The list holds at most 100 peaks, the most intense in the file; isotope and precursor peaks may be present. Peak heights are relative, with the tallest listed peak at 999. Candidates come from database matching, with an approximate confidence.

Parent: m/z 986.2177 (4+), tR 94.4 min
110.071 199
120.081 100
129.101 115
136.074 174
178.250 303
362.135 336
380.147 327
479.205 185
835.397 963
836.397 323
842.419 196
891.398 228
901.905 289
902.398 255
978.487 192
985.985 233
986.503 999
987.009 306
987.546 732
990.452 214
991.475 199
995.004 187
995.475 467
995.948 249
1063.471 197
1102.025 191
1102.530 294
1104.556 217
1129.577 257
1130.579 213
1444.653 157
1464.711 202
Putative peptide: DTYVQFHVLSDTGFETLTGDKAAELSGSHPDYNQAK
Probability: 60%
Observed mass: 3940.842 Da
Assignments: y7 = 835.397, y21 2+ = 1102.025, b3 = 380.147, b4 = 479.205, b7 = 891.398, b8 = 990.452, y1-H2O = 129.101, b3-H2O = 362.135, imm(H) = 110.071, imm(F) = 120.081, imm(Y) = 136.074, y7 isotope = 836.397, y21 2+ isotope = 1102.530

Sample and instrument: Experimental condition: organism: Saccharomyces cerevisiae. Proteins were cut into peptides with trypsin. Fragmentation | HCD.